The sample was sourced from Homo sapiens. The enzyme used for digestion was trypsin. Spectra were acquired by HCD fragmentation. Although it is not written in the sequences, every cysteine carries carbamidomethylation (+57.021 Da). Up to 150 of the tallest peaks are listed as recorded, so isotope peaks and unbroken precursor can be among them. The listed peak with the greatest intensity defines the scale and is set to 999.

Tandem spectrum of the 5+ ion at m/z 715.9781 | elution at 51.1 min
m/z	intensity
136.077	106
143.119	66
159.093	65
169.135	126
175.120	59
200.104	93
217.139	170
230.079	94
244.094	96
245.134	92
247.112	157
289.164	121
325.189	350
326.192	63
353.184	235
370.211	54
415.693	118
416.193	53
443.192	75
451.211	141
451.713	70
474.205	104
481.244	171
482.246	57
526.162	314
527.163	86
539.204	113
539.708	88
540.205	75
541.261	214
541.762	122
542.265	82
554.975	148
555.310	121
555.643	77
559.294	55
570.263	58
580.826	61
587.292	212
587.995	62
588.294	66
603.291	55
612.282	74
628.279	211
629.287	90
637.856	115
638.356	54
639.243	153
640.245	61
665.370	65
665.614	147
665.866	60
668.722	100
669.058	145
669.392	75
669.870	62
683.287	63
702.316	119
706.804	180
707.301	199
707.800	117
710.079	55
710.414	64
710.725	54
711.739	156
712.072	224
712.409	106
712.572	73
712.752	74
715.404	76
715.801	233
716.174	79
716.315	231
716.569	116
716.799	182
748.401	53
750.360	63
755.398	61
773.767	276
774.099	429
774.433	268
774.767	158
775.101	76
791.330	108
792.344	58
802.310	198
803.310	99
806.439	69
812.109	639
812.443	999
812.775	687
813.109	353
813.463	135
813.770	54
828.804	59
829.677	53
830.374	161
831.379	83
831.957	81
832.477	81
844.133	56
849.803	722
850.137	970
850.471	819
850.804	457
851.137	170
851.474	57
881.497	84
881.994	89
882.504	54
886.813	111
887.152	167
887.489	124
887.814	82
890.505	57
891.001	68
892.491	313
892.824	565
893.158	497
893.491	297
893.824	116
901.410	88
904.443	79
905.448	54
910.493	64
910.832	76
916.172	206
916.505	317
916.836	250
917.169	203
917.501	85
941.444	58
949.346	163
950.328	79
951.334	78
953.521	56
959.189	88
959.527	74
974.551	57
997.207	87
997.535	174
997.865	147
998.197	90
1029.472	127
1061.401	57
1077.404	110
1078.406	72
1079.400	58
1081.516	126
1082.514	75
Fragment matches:
668.72	y16(3+)
711.74	y17(3+)
773.77	y18(3+)
812.11	y19(3+)
849.80	y20(3+)
892.49	y21(3+)
916.17	y22(3+)
997.21	y24(3+)
245.13	b2
474.21	b4
587.29	b5
702.32	b6
830.37	b7
901.41	b8
1029.47	b9
570.26	b5-NH3
217.14	a2
559.29	a5
443.19	DQAQ internal
136.08	immonium Y
159.09	immonium W
588.29	b5 M+1
669.06	y16(3+) M+1
669.39	y16(3+) M+2
712.07	y17(3+) M+1
712.41	y17(3+) M+2
774.10	y18(3+) M+1
774.43	y18(3+) M+2
774.77	y18(3+) M+3
812.44	y19(3+) M+1
812.78	y19(3+) M+2
813.11	y19(3+) M+3
831.38	b7 M+1
850.14	y20(3+) M+1
850.47	y20(3+) M+2
850.80	y20(3+) M+3
892.82	y21(3+) M+1
893.16	y21(3+) M+2
893.49	y21(3+) M+3
916.51	y22(3+) M+1
916.84	y22(3+) M+2
917.17	y22(3+) M+3
997.54	y24(3+) M+1
997.87	y24(3+) M+2
998.20	y24(3+) M+3
Proposed peptide: LMDNIDQAQLDWELIYIGRKRM[Oxidation]QVKEPEK (90%)
Molecular formula: C157H255N43O48S2; Mass error: +7.4 ppm; Bond coverage: 11 of 28; Source protein: Procollagen galactosyltransferase 2 (COLGALT2, Q8IYK4); Position in protein: 452-480; Protein's organism: Homo sapiens